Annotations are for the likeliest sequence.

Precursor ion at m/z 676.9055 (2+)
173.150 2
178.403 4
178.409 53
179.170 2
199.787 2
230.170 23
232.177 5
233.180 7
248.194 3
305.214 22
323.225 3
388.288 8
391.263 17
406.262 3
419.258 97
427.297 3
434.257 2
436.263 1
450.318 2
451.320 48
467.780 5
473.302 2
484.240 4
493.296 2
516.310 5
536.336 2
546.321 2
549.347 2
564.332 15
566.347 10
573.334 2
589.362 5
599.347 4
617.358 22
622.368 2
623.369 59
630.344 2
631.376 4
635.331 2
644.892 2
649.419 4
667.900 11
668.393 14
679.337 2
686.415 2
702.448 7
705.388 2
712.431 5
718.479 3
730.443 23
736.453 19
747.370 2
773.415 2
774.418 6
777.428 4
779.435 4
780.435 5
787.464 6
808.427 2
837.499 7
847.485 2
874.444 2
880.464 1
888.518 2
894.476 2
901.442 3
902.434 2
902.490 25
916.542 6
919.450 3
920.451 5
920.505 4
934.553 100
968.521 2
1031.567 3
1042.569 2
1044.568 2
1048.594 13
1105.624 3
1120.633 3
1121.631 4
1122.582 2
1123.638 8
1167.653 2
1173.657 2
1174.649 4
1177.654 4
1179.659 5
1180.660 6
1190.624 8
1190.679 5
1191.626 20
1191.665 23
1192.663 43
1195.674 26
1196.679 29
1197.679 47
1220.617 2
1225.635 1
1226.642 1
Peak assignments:
934.553,y6
419.258,b1
623.369,y3
451.320,y1
902.490,b6
730.443,b4
617.358,b3
305.214,intact tag
736.453,y4
391.263,a1
668.393,prec-NH3^2
667.900,prec-H2O^2
566.347,y2
702.448,a4
837.499,y5
787.464,b5
916.542,y6-H2O
516.310,b2
467.780,y6^2
712.431,b4-H2O
589.362,a3
484.240,int(PTIGD)
599.347,b3-H2O
Putative peptide: [+304.2071]-NPTIGDK[+304.2071]
How sure: confident, 99%
Modified residues: a TMTpro tag on the N-terminus and a TMTpro tag on K7 | Formula: C47[13C]14H103N11[15N]4O18 | Theoretical neutral mass: 1351.7957 Da | Mass error: +0.6 ppm | Intensity explained: 51% | Backbone bonds with an ion: 6 of 6 | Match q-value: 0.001 | Organism: Homo sapiens | Observed mass: 1351.796 Da | Order not shown by the fragments: none

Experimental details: The specimen is from Homo sapiens. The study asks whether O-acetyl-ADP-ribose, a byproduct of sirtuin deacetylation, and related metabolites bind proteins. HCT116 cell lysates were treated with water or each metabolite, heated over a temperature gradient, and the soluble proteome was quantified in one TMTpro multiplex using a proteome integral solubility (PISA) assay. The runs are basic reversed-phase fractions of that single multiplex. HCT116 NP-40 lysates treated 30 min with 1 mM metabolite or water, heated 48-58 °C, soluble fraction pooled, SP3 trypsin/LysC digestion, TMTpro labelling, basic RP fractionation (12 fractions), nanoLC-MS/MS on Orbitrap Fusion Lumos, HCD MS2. Sample conditions: strain: HCT116; material: cell lysate; extract: soluble fraction after 48-58 °C heat gradient; multiplexed treatments: water control, O-acetyl-ADP-ribose, ADP-ribose, nicotinamide, NAD, AMP (1 mM each). Digested with trypsin. For these measurements the instrument was Orbitrap Fusion Lumos and fragmentation was done by HCD.